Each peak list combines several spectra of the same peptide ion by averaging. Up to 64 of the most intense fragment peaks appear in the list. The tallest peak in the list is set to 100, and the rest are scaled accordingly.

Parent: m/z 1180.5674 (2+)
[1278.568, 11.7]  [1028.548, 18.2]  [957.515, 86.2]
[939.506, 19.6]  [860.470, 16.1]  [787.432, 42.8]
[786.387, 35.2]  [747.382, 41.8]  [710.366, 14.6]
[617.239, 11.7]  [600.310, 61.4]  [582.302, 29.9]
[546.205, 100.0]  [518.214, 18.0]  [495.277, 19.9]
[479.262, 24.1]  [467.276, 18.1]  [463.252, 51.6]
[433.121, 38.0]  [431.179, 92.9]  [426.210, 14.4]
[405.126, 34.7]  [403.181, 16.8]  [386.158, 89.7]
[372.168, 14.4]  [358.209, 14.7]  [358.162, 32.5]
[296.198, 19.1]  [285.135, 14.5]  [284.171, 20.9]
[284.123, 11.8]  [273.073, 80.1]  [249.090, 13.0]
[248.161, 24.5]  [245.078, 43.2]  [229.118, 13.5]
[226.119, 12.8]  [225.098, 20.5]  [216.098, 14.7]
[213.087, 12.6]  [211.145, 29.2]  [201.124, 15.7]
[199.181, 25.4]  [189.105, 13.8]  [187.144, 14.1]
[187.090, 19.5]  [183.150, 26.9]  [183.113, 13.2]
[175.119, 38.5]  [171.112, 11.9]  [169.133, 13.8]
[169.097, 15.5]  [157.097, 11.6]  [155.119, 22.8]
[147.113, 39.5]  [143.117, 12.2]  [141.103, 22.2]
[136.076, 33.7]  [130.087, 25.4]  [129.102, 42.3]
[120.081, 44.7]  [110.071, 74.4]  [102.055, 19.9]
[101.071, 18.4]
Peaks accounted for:
| m/z | ion |
|---|---|
| 101.071 | immonium Q |
| 110.071 | immonium H |
| 120.081 | immonium F |
| 129.102 | y1-18 |
| 130.087 | y1-17 |
| 136.076 | immonium Y |
| 147.113 | y1 |
| 248.161 | y2 |
| 284.123 | internal DAP |
| 358.209 | y3-18 |
| 372.168 | internal FHS |
| 463.252 | y4 |
| 495.277 | internal PLFH |
| 582.302 | y5-18 |
| 600.310 | y5 |
| 710.366 | internal PLFHSQ |
| 747.382 | y6 |
| 860.470 | y7 |
| 939.506 | y8-18 |
| 957.515 | y8 |
| 1028.548 | y9 |
Candidate: RDGVYHC(+57.02)LICDAPLFHSQTK, 90%
Chemical formula: C103H158N30O30S2; Calculated monoisotopic mass: 2359.1202 Da; Matched intensity: 38%; From protein: Peptide methionine sulfoxide reductase MsrB (msrB, P0A746); Species: Escherichia coli; Residues whose order the peaks leave open: R1-D11, S17-Q18

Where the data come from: The sample comes from Escherichia coli. Fragmented using HCD.